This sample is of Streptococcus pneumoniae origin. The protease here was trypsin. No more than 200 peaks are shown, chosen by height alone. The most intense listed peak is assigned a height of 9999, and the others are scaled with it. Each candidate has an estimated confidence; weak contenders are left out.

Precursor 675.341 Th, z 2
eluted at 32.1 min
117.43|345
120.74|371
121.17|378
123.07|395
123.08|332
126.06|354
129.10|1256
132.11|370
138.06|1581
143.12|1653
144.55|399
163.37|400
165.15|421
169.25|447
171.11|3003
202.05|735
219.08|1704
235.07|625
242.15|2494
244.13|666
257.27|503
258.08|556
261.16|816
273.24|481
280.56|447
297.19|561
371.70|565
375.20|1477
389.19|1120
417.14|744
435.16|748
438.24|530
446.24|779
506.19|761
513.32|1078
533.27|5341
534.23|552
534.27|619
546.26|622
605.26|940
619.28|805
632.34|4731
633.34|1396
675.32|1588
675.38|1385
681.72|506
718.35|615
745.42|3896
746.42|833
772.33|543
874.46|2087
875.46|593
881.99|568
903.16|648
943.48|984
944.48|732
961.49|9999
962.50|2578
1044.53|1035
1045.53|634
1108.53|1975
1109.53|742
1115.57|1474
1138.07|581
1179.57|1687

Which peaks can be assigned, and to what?
261.16 y2+ +NK, 375.20 y3+ +N, 446.24 y4+ +A, 533.27 y5+ +S, 632.34 y6+ +V, 745.42 y7+ +I, 874.46 y8+ +E, 961.49 y9+ +S, 1108.53 y10+ +M[+15.9949], 1179.57 y11+ +A, 171.11 b2+ +VA, 242.15 b3+ +A, 389.19 b4+ +M[+15.9949], 605.26 b6+ +SE, 718.35 b7+ +I, 129.10 y1-H2O+, 244.13 y2-NH3+, 943.48 y9-H2O+, 1044.53 y10-CH4SO+, 546.26 y10-NH3++, 1115.57 y11-CH4SO+, 143.12 a2+, 219.08 internal-AM[+15.9949], 235.07 internal-M[+15.9949]S, 435.16 internal-AM[+15.9949]SE, 534.27 y5+ isotope, 633.34 y6+ isotope, 746.42 y7+ isotope, 875.46 y8+ isotope, 944.48 y9-H2O+ isotope, 962.50 y9+ isotope, 1045.53 y10-CH4SO+ isotope, 1109.53 y10+ isotope

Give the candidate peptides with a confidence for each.
VAAM[+15.9949]SEIVSANNK, 99%

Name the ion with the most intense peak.
The ion at m/z 961.49 is y9+, corresponding to the last 9 residues (SEIVSANNK), charge 1+.

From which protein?
Peptidoglycan hydrolase PcsB (pcsB, A0A0H2US70), residues 137 to 149.

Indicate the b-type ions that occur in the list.
b2, b3, b4, b6 and b7.